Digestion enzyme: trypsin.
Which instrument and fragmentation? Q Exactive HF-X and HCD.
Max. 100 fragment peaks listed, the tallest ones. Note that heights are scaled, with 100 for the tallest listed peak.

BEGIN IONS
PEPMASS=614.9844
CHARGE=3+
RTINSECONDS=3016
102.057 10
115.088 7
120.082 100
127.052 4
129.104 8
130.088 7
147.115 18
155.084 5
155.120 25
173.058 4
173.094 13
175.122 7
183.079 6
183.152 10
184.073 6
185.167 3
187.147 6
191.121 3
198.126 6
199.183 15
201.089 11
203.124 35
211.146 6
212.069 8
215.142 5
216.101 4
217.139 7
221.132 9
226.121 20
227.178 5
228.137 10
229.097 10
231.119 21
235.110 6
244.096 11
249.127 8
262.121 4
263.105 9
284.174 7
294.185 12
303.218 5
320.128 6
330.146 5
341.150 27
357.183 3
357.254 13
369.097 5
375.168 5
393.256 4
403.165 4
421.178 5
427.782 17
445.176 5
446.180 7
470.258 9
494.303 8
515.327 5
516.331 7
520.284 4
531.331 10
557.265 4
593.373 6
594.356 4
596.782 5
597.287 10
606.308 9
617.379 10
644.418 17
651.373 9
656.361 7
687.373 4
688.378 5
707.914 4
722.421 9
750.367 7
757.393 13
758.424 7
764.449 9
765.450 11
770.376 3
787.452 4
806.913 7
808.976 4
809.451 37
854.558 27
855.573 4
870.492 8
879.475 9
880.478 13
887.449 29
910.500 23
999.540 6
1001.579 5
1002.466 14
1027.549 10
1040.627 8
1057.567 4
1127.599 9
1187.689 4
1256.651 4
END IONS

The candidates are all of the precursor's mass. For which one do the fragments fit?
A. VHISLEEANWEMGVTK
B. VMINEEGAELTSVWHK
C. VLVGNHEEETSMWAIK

VMINEEGAELTSVWHK, labeled B.

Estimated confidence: high
Peak labels: imm(E) (102.057), y1-H2O (129.104), y1-NH3 (130.088), y1 (147.115), a2 (203.124), b2 (231.119), y2 (284.174), y3 (470.258), y5 (656.361), y13^2 (750.367), y14^2 (806.913), y7 (870.492), y8 (999.540), y10 (1127.599), y11 (1256.651)